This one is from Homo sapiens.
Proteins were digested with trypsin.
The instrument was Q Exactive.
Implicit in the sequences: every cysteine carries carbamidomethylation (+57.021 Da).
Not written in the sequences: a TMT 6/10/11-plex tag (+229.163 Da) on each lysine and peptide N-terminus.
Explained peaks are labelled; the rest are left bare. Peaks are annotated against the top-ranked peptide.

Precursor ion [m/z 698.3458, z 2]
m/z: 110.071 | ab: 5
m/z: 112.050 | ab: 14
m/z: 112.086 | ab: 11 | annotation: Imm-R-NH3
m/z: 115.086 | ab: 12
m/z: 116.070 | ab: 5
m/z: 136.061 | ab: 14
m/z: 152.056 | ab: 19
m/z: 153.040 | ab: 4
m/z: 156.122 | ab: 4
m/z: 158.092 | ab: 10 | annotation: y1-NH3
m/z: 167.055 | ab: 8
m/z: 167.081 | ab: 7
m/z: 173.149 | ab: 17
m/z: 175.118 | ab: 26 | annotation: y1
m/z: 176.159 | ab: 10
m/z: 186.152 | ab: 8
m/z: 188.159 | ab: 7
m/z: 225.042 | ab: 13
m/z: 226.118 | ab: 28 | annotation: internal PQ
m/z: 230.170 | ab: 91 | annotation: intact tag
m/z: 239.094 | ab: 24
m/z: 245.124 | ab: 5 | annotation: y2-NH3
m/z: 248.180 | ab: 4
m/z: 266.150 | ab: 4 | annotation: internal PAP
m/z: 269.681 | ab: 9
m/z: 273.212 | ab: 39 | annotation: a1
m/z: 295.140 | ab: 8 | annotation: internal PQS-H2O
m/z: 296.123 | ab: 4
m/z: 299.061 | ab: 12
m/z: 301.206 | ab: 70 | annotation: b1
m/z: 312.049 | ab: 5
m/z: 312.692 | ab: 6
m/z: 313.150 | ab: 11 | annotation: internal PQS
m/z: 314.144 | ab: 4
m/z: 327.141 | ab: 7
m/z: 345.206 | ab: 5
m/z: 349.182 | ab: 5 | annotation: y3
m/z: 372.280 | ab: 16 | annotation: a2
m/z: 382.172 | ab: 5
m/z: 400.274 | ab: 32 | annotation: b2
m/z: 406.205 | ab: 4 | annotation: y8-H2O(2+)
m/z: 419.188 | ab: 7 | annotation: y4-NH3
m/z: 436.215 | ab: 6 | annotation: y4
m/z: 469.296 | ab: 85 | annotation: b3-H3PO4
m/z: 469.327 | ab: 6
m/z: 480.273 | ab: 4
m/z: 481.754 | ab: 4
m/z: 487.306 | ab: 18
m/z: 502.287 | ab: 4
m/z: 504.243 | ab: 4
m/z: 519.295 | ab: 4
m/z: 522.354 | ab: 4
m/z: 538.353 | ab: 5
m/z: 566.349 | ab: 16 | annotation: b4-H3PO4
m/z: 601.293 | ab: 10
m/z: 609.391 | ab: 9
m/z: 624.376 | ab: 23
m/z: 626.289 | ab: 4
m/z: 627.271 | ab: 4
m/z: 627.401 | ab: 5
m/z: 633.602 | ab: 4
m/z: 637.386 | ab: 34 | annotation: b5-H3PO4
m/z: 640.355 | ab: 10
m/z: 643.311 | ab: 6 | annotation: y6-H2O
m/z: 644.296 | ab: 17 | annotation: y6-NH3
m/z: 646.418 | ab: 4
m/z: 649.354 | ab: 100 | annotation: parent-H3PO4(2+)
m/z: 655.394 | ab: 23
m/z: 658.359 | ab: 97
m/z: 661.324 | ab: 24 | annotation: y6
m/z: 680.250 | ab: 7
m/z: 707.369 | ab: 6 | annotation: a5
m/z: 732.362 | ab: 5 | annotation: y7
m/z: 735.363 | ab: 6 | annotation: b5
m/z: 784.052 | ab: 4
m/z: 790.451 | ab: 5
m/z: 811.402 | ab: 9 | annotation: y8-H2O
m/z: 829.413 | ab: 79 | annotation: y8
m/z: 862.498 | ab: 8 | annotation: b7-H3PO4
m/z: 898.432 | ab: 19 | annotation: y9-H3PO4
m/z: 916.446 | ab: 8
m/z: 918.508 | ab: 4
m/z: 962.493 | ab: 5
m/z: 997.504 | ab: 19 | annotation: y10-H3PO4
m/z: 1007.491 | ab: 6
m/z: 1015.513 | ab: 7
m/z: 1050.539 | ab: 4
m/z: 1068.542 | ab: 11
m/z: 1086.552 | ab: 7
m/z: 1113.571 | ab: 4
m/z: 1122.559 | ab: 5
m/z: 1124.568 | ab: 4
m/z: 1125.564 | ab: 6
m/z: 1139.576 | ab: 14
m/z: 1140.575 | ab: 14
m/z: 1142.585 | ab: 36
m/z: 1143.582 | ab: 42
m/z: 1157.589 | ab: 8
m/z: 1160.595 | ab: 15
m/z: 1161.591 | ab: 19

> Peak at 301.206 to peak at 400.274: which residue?
The spacing of 99.068 matches valine (V), whose residue mass is 99.068.

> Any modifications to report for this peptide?
Yes, the peptide bears phosphorylation on S3.

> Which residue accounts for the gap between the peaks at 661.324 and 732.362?
The step is 71.038; alanine (A) has residue mass 71.037 and matches it.

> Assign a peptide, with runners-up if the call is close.
AVS[+79.9663]PAPQSSSR [99%]

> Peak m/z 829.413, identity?
The signal at m/z 829.413 corresponds to y8, namely the last 8 residues (PAPQSSSR), charge 1+.

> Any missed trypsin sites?
Missed cleavages: none.

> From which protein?
Ubiquitin carboxyl-terminal hydrolase 36 (USP36, Q9P275), residues 740 to 750.